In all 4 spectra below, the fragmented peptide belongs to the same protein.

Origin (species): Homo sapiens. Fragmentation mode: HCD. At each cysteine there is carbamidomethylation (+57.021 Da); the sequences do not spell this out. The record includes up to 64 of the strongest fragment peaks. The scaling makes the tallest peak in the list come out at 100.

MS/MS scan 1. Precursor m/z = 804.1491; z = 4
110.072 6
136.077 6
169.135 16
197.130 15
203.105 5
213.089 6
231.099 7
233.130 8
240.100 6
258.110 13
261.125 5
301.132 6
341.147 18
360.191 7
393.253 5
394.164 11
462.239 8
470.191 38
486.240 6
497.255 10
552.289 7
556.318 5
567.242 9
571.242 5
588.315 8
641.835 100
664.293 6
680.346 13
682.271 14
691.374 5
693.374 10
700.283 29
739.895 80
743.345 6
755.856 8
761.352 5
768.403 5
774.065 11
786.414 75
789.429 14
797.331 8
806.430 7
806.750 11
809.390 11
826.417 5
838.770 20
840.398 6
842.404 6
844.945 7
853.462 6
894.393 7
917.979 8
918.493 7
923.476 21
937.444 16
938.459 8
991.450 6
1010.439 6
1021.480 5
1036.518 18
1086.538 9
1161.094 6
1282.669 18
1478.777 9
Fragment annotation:
588.315	y5+
786.414	y7+
923.476	y8+
462.239	y8++
1086.538	y9+
1282.669	y11+
641.835	y11++
691.374	y12++
1478.777	y13+
739.895	y13++
789.429	y14++
853.462	y15++
917.979	y16++
774.065	y20+++
838.770	y22+++
231.099	b2+
571.242	b5+
700.283	b6+
797.331	b7+
894.393	b8+
991.450	b9+
768.403	y7-H2O+
844.945	y15-NH3++
213.089	b2-H2O+
682.271	b6-H2O+
203.105	a2+
169.135	VP-CO internal
197.130	VP internal
233.130	PY-CO internal
240.100	QE-H2O internal
258.110	QE internal
261.125	PY internal
301.132	YH internal
341.147	PDQ internal
360.191	PVY internal
393.253	VPVP internal
470.191	EPDQ internal
486.240	PPYQ internal
497.255	PVYH internal
552.289	PPPPY internal
556.318	PVPVY internal
567.242	PDQEP internal
664.293	PDQEPP internal
680.346	PPPPYQ internal
693.374	PVPVYH internal
743.345	PPYQEQ internal
110.072	Imm-H
136.077	Imm-Y
Peptide candidates:
* TEPDQEPPPPYQEQVPVPVYHPTPSQTR, 0.99

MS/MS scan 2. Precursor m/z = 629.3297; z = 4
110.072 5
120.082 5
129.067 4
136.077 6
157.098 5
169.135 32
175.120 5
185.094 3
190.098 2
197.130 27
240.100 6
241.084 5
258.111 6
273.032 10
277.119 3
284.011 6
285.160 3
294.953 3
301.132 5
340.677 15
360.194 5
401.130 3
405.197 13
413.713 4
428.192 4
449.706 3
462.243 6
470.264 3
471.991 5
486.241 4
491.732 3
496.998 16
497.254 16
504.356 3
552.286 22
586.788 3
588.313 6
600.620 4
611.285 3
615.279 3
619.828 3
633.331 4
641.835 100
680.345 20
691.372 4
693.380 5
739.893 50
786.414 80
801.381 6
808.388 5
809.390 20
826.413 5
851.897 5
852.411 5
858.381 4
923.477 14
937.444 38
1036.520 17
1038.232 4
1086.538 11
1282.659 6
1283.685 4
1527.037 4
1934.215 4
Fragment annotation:
175.120	y1+
588.313	y5+
786.414	y7+
923.477	y8+
462.243	y8++
1086.538	y9+
1282.659	y11+
641.835	y11++
691.372	y12++
739.893	y13++
552.286	b5+
680.345	b6+
809.390	b7+
937.444	b8+
1036.520	b9+
633.331	y11-NH3++
157.098	PS-CO internal
169.135	VP-CO internal
185.094	PS internal
197.130	VP internal
240.100	QE-H2O internal
258.111	QE internal
301.132	YH internal
360.194	PVY internal
486.241	PPYQ internal
497.254	PVYH internal
615.279	PPYQE internal
693.380	PVPVYH internal
110.072	Imm-H
136.077	Imm-Y
Peptide candidates:
* PPPPYQEQVPVPVYHPTPSQTR, 0.99

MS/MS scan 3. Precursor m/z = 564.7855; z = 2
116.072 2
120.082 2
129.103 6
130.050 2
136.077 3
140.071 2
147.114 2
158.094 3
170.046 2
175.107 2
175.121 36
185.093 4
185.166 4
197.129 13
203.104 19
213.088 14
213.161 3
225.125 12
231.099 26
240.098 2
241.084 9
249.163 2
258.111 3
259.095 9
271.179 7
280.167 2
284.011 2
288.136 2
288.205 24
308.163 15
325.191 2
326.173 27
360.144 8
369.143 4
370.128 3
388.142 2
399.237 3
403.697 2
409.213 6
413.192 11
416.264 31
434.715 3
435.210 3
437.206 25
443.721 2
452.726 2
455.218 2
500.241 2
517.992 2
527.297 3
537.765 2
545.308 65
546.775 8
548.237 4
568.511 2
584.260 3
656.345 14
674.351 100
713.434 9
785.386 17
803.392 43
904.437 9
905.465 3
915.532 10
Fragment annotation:
175.121	y1+
288.205	y2+
416.264	y3+
545.308	y4+
674.351	y5+
803.392	y6+
904.437	y7+
452.726	y7++
225.125	b2+
326.173	b3+
455.218	b4+
584.260	b5+
158.094	y1-NH3+
271.179	y2-NH3+
399.237	y3-NH3+
527.297	y4-H2O+
656.345	y5-H2O+
785.386	y6-H2O+
443.721	y7-H2O++
308.163	b3-H2O+
437.206	b4-H2O+
197.129	a2+
203.104	TE-CO internal
213.088	TE-H2O internal
231.099	TE internal
240.098	EQ-H2O internal
241.084	EE-H2O internal
258.111	EQ internal
259.095	EE internal
360.144	TEE internal
500.241	EEQI internal
Peptide candidates:
* (-17.03)-QLTEEEQIR, 0.99

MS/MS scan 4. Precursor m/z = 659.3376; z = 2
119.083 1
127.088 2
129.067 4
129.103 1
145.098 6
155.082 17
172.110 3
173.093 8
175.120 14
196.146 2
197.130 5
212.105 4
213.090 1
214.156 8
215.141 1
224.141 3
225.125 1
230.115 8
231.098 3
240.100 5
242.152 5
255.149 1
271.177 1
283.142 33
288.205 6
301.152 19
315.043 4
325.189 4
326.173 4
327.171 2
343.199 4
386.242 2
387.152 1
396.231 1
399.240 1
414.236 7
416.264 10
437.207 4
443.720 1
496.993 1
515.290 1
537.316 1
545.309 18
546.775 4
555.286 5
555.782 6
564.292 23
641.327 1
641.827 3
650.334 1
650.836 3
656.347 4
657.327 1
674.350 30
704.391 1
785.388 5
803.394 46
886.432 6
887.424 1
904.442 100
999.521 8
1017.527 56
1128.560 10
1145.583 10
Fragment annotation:
175.120	y1+
288.205	y2+
416.264	y3+
545.309	y4+
674.350	y5+
803.394	y6+
904.442	y7+
1017.527	y8+
1145.583	y9+
173.093	b2+
301.152	b3+
414.236	b4+
515.290	b5+
271.177	y2-NH3+
399.240	y3-NH3+
656.347	y5-H2O+
657.327	y5-NH3+
785.388	y6-H2O+
886.432	y7-H2O+
887.424	y7-NH3+
443.720	y7-H2O++
999.521	y8-H2O+
1128.560	y9-NH3+
564.292	y9-H2O++
155.082	b2-H2O+
283.142	b3-H2O+
145.098	a2+
386.242	a4+
650.334	prec-H2O++
197.130	LT-H2O internal
212.105	TQ-H2O internal
213.090	TE-H2O internal
214.156	QL-CO internal
215.141	LT internal
230.115	TQ internal
231.098	TE internal
242.152	QL internal
325.189	TQL-H2O internal
343.199	TQL internal
387.152	EEQ internal
Peptide candidates:
* ATQLTEEEQIR, 0.99

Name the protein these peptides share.
RING finger protein 11 (RNF11, Q9Y3C5).

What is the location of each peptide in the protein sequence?
TEPDQEPPPPYQEQVPVPVYHPTPSQTR (30-57), PPPPYQEQVPVPVYHPTPSQTR (36-57), ATQLTEEEQIR (59-69), QLTEEEQIR (61-69).

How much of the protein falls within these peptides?
Residue count: 39 covered of 154 total (25%).